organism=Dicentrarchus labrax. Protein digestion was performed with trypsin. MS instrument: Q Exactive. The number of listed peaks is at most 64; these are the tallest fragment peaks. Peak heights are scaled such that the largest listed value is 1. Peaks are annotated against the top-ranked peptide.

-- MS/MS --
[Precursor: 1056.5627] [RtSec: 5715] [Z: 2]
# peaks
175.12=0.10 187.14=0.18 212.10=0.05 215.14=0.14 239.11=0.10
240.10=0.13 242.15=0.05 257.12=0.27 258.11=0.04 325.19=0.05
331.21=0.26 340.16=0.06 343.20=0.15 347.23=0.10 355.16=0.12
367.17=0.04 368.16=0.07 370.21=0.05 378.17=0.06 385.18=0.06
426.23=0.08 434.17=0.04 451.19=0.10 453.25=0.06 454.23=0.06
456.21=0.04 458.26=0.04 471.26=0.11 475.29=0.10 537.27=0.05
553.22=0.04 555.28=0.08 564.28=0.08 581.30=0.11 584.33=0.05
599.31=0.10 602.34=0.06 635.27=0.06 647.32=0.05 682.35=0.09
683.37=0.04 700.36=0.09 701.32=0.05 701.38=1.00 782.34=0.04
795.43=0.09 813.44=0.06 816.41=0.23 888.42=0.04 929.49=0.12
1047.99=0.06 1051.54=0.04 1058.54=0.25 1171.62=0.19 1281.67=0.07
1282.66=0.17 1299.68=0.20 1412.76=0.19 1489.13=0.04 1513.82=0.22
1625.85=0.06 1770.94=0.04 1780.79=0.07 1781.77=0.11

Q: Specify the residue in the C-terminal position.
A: Lysine (K).

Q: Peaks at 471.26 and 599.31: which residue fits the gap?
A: The step is 128.05; glutamine (Q) has residue mass 128.06 and matches it.

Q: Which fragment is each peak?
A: y6 at 701.38; internal QQ at 257.12; y9 at 1058.54; y7 at 816.41; y13 at 1513.82; y11 at 1299.68; y10 at 1171.62; y12 at 1412.76; a2 at 187.14; y11-NH3 at 1282.66; b3 at 343.20; b2 at 215.14; internal EQ-H2O at 240.10; internal PEQ at 355.16; y8 at 929.49; b4 at 471.26; b5-H2O at 581.30; y3 at 347.23; y4 at 475.29; b5 at 599.31; b7-H2O at 795.43; b6-H2O at 682.35; b6 at 700.36; internal PEQTV at 555.28; y11-H2O at 1281.67; b4-NH3 at 454.23; b4-H2O at 453.25; b7 at 813.44; internal QQQ at 385.18; internal LQQ at 370.21; b3-H2O at 325.19; internal LQ at 242.15; internal EQ at 258.11; y4-NH3 at 458.26; internal PEQT at 456.21; y6-H2O at 683.37

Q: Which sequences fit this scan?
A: TLQQQTIQIEIDPEQTVK
Conf.: 0.99

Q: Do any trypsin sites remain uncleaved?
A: The peptide contains none.